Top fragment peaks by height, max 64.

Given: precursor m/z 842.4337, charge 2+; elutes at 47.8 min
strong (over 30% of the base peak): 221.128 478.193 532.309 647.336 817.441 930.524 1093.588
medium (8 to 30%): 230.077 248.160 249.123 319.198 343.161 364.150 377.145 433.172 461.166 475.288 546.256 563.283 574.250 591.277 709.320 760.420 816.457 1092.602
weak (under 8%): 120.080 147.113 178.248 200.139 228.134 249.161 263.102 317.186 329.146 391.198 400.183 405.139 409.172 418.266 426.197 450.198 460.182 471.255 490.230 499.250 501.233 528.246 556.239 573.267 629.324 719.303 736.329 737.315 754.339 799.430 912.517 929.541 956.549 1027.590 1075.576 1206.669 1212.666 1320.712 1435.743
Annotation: 147.113 is y1 | 248.160 is y2 | 319.198 is y3 | 418.266 is y4 | 475.288 is y5 | 532.309 is y6 | 647.336 is y7 | 760.420 is y8 | 817.441 is y9 | 930.524 is y10 | 1093.588 is y11 | 1206.669 is y12 | 1320.712 is y13 | 1435.743 is y14 | 249.123 is b2 | 364.150 is b3 | 478.193 is b4 | 591.277 is b5 | 754.339 is b6 | 629.324 is y7-H2O | 799.430 is y9-H2O | 912.517 is y10-H2O | 1075.576 is y11-H2O | 460.182 is b4-H2O | 461.166 is b4-NH3 | 573.267 is b5-H2O | 574.250 is b5-NH3 | 736.329 is b6-H2O | 737.315 is b6-NH3 | 221.128 is a2 | 450.198 is a4 | 563.283 is a5 | 200.139 is internal-NI-CO | 228.134 is internal-NI | 230.077 is internal-DN | 263.102 is internal-FD | 329.146 is internal-N[+0.9840]GGV | 343.161 is internal-DNI | 377.145 is internal-FDN | 391.198 is internal-NIY | 490.230 is internal-FDNI | 120.080 is imm(F)
Assignment: TFDNIYIGIN[+0.9840]GGVATK
Posterior probability: 0.99
PTMs: deamidation on N10; Elemental formula: C76H118N18O25; Calculated mass: 1682.8516 Da; Share of listed intensity explained: 84%; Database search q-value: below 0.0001; Observed mass: 1682.853 Da; Order taken from the database: T1-F2

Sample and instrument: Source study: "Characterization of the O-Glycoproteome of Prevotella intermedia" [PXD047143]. Origin (species): Prevotella intermedia ATCC 25611 = DSM 20706. Sample conditions: strain: ATCC 25611. The protein sample was treated with trypsin for digestion. Measurements were performed with Orbitrap Fusion Lumos as the instrument.